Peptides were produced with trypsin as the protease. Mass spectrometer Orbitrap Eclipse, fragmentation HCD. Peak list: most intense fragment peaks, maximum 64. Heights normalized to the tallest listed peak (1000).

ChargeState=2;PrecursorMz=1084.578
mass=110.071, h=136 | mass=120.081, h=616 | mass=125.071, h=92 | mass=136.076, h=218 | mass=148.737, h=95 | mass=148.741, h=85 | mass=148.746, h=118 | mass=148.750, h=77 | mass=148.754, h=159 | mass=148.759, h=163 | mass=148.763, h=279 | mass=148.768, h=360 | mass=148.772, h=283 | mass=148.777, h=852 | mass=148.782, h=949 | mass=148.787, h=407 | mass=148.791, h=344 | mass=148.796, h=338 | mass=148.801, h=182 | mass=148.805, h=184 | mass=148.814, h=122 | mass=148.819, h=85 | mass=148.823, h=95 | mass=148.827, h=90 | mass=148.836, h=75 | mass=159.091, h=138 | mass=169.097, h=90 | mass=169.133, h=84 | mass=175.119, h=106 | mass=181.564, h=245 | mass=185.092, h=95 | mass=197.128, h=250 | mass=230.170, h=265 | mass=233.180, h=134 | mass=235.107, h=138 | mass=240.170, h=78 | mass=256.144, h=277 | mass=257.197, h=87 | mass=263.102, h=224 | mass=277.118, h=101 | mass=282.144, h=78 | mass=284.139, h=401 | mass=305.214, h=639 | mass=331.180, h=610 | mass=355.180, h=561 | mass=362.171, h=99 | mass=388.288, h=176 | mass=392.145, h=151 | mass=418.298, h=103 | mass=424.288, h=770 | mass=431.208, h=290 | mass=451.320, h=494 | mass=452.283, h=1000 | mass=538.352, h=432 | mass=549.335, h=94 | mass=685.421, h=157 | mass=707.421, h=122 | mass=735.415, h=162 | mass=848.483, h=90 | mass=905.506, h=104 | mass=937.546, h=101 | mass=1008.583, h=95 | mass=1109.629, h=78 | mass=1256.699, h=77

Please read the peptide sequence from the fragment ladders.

A neutral mass of 2167.141 Da follows from the precursor at m/z 1084.578 with charge 2+.

y fragments, read from the C-terminus, starting with one water and one proton (19.018):
y1 451.320: +432.302 = K(+304.21)
y2 538.352: +87.032 = S
y3 685.421: +147.069 = F
y4 848.483: +163.062 = Y
y5 905.506: +57.023 = G
Step from the final y ion to the whole peptide (MH+): 1262.64 = residues left unassigned

b ions read from the N-terminal end; the starting point is a proton (1.007):
b1 452.283: +451.276 = F with the terminal +304.21
b2 549.335: +97.052 = P
b3 735.415: +186.080 = W

The complement of y 905.506 lies 528.24 from b 735.415: residues left unassigned

Sequence with mass gaps: (+304.21)-FPW<528.24>GYFSK(+304.21).

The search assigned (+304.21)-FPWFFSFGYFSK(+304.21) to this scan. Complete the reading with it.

The gap of 528.24 is FFSF, calculated 528.237.
Peptide mass: 2167.143 Da (calculated).

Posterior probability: 0.99
Peak annotations: 120.081 (immonium F); 136.076 (immonium Y); 159.091 (immonium W); 305.214 (tag ion); 424.288 (a1+); 431.208 (internal-PWF); 451.320 (y1+); 452.283 (b1+); 538.352 (y2+); 549.335 (b2+); 685.421 (y3+); 707.421 (a3+); 735.415 (b3+); 848.483 (y4+); 905.506 (y5+)